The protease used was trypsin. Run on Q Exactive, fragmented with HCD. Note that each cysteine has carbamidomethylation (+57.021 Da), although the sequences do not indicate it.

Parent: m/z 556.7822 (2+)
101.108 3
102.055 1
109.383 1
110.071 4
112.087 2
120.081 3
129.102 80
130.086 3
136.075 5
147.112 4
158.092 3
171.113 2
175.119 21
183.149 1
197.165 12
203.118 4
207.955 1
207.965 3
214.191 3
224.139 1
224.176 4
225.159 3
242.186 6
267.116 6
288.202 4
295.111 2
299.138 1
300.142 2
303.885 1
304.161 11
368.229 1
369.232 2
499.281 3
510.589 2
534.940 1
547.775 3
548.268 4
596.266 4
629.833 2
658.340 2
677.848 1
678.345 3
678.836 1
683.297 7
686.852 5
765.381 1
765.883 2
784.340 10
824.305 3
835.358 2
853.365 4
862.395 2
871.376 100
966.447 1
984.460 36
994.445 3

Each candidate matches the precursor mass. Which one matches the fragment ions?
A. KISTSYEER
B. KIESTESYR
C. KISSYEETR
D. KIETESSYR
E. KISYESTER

The peptide is KISTSYEER (A).

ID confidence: 99%
Ions assigned: 871.376: y7, 984.460: y8, 175.119: y1, 304.161: y2, 784.340: y6, 683.297: y5, 242.186: b2, 136.075: imm. Y, 853.365: y7-H2O, 548.268: parent-NH3^2, 224.176: b2-H2O, 596.266: y4, 225.159: b2-NH3, 499.281: b5-H2O, 101.108: a1, 547.775: parent-H2O^2, 214.191: a2, 158.092: y1-NH3, 112.087: imm. R-NH3, 966.447: y8-H2O, 102.055: imm. E